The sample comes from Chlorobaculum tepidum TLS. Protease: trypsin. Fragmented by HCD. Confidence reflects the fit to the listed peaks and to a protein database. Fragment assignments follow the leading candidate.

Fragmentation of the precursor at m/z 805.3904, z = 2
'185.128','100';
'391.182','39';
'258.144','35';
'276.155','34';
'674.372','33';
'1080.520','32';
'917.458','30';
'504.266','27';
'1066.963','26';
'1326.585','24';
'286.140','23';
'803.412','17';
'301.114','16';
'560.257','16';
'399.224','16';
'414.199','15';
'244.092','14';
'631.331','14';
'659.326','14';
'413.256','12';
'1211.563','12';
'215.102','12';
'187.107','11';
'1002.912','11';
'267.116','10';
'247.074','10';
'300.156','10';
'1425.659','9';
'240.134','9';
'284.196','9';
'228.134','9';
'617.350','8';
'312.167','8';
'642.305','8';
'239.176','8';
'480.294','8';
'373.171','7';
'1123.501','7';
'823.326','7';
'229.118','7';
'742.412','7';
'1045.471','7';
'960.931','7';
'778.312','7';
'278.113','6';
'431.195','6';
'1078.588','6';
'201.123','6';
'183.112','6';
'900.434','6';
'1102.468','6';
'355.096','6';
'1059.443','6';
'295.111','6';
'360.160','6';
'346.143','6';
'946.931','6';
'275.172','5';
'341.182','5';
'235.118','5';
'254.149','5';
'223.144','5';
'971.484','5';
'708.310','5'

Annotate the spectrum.
276.155 [y2 +EK]; 391.182 [y3 +D]; 504.266 [y4 +I]; 617.350 [y5 +L]; 674.372 [y6 +G]; 803.412 [y7 +E]; 917.458 [y8 +N]; 1080.520 [y9 +Y]; 1211.563 [y10 +M]; 1326.585 [y11 +D]; 1425.659 [y12 +V]; 185.128 [b2 +IA]; 284.196 [b3 +V]; 399.224 [b4 +D]; 258.144 [y2-H2O]; 373.171 [y3-H2O]; 900.434 [y8-NH3]; 187.107 [int VD-CO]; 201.123 [int ID-CO]; 215.102 [int VD]; 229.118 [int ID]; 244.092 [int NE]; 247.074 [int DM]; 267.116 [int MY-CO]; 278.113 [int YN]; 286.140 [int AVD]; 295.111 [int MY]; 300.156 [int EGL]; 301.114 [int NEG]; 346.143 [int VDM]; 414.199 [int NEGL]

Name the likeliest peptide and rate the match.
IAVDMYNEGLIDEK
P(correct): 99%

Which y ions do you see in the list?
y2, y3, y4, y5, y6, y7, y8, y9, y10, y11 and y12.

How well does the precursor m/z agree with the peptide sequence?
The expected m/z is 805.3925, making the error -2.7 ppm.

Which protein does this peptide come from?
Pyruvate, phosphate dikinase (ppd, Q8KBV0), residues 371 to 384.